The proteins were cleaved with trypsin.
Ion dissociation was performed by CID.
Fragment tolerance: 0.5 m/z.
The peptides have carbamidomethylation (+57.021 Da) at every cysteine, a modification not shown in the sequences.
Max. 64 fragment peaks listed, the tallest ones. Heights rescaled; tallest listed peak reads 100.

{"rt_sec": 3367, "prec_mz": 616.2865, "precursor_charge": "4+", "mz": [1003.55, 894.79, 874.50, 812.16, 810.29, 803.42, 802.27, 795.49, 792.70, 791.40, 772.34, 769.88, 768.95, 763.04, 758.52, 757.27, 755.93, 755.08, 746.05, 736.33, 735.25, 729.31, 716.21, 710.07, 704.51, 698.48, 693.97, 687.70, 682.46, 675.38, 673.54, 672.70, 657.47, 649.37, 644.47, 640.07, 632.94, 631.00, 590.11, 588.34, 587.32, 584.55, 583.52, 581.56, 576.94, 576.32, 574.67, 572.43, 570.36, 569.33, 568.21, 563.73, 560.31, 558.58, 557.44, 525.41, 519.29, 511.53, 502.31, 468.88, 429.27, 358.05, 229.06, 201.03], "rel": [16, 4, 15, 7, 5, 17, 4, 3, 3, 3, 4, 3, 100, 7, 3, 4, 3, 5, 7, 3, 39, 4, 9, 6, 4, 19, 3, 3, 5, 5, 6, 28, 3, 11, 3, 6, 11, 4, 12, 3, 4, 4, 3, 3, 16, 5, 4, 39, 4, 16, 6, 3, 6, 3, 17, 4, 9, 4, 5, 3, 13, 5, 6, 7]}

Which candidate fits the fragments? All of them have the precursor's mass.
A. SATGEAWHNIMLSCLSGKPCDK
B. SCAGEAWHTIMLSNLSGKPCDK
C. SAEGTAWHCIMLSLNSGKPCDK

Final answer: A, SATGEAWHNIMLSCLSGKPCDK.

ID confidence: confident, 99%
Ions assigned: y4 (519.29); y11++ (632.94); y16+++ (649.37); y12++ (698.48); y18+++ (716.21); y19+++ (735.25); y13++ (755.08); y20+++ (768.95); y7 (791.40)